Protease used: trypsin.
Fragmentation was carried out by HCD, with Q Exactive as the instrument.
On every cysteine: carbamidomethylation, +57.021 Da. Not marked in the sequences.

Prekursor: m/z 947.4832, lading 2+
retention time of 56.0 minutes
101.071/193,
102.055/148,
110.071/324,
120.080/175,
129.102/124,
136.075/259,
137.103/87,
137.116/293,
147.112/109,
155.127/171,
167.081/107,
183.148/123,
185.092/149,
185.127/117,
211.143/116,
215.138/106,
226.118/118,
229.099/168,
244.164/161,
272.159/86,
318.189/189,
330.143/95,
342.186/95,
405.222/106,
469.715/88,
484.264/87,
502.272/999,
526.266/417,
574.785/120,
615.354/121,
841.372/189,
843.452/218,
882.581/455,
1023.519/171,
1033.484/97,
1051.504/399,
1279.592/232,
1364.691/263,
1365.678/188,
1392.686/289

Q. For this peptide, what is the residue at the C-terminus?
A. Lysine [K].

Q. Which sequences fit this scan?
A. R(+10)LMDGEEPLPMLPSYK(+8) (very strong, 99%)

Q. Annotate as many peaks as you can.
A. [(102.055, "Imm-E"), (136.075, "Imm-Y"), (137.116, "y1-H2O+"), (155.127, "y1+"), (167.081, "int PS-H2O"), (183.148, "int PL-CO"), (185.092, "int PS"), (211.143, "int PL"), (229.099, "int PM"), (318.189, "y2+"), (342.186, "int LPM"), (405.222, "y3+"), (469.715, "b8++"), (484.264, "y4-H2O+"), (502.272, "y4+"), (526.266, "b4+"), (574.785, "b10++"), (615.354, "y5+"), (841.372, "b7+"), (843.452, "y7+"), (1023.519, "a9+"), (1033.484, "b9-H2O+"), (1051.504, "b9+"), (1279.592, "b11+"), (1364.691, "a12+"), (1392.686, "b12+")]

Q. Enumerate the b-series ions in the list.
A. b4, b7, b8, b9, b10, b11 and b12.

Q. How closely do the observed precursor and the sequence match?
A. Theoretical m/z = 947.4820, thus error = +1.2 ppm.

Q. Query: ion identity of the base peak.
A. The signal at m/z 502.272 is annotated y4+: the last 4 residues (PSYK), charge 1+.